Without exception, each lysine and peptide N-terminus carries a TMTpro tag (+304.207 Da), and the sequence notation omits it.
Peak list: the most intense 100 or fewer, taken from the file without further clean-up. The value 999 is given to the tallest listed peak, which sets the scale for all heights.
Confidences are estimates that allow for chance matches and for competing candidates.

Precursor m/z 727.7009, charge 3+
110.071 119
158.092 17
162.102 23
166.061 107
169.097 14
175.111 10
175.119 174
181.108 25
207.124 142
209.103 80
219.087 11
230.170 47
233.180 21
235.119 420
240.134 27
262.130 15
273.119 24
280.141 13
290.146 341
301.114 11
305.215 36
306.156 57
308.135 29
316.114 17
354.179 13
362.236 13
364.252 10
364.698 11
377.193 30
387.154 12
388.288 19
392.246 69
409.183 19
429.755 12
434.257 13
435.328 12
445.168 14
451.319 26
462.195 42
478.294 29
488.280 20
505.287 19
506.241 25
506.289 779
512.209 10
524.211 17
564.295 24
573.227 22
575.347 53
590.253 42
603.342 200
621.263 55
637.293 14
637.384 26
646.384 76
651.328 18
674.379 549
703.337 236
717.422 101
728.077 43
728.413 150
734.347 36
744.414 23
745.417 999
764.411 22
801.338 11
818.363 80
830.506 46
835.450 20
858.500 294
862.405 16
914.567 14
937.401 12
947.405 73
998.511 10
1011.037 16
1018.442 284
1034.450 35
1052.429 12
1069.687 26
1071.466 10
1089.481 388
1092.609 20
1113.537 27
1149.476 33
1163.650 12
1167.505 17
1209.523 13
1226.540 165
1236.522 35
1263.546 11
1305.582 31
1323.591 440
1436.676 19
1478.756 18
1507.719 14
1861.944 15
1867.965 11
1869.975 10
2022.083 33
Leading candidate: SNPAAIPHAAEDIQGDDR
Certainty: near certain
Chemical formula: C85[13C]7H146N26[15N]2O33; Monoisotopic mass: 2180.0783 Da; Precursor error: +1.2 ppm; Protein: Platelet-activating factor acetylhydrolase IB subunit alpha2 (Pafah1b2, Q61206); Location: 6-23; Organism: Mus musculus; Precursor neutral mass: 2180.081 Da
Fragment annotation: b5 745.417, b2 506.289, b4 674.379, y12 1323.591, internal-PH 235.119, y10 1089.481, y2 290.146, b6 858.500, y9 1018.442, y6 703.337, b3 603.342, y1 175.119, y11 1226.540, internal-PH-CO 207.124, H immonium 110.071, a5 717.422, y7 818.363, internal-HA 209.103, a4 646.384, y8 947.405, b1 392.246, internal-PHA 306.156, internal-PHAAED 621.263, a3 575.347, a6 830.506, y5 590.253, y4 462.195, tag ion 305.215, y12-H2O 1305.582, internal-PHAA 377.193, a2 478.294, internal-PAA 240.134, internal-HA-CO 181.108, y2-NH3 273.119, y5-NH3 573.227, b8 1092.609, b2-H2O 488.280, y13 1436.676, internal-HAAE 409.183, b12 1478.756, y1-NH3 158.092, internal-AED 316.114, y4-NH3 445.168, y14 1507.719, internal-PA 169.097, internal-NPAA 354.179, y11-NH3 1209.523, internal-HAA 280.141, b9 1163.650, internal-QGD 301.114, y7-NH3 801.338, a1 364.252, y10-H2O 1071.466

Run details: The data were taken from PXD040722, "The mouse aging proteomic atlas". Organism of origin: Mus musculus. Sample details: strain: C57BL/6J; genotype: wild type; mixed in run: ages 6, 15, 24 and 30 months. Digest: trypsin. Mass spectrometer: Orbitrap Fusion Lumos.